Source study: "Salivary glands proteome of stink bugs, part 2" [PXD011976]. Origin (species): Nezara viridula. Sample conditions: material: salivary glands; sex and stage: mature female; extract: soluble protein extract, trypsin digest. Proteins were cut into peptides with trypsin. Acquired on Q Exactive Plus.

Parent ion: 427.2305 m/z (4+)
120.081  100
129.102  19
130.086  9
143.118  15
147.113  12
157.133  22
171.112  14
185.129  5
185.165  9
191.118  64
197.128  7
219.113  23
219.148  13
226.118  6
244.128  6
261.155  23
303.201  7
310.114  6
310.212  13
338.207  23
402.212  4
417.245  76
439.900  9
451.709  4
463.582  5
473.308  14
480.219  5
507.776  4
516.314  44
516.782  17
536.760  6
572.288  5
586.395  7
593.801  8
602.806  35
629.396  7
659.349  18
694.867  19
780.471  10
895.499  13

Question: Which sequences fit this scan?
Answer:
* AFVAIGDHN[Deamidated]GHIGLGVK [0.98]

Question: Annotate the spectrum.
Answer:
120.081 immonium F
129.102 y_1-H2O
130.086 y_1-NH3
143.118 int. VA-CO
147.113 y_1
157.133 int. AI-CO
171.112 int. VA
185.129 int. AI
191.118 a_2
219.113 b_2
303.201 y_3
310.114 int. GDH
439.900 y_13 3+
463.582 y_14 3+
473.308 y_5
516.782 y_10 2+
586.395 y_6
593.801 y_12-H2O 2+
602.806 y_12 2+
659.349 y_13 2+
694.867 y_14 2+
780.471 y_8
895.499 y_9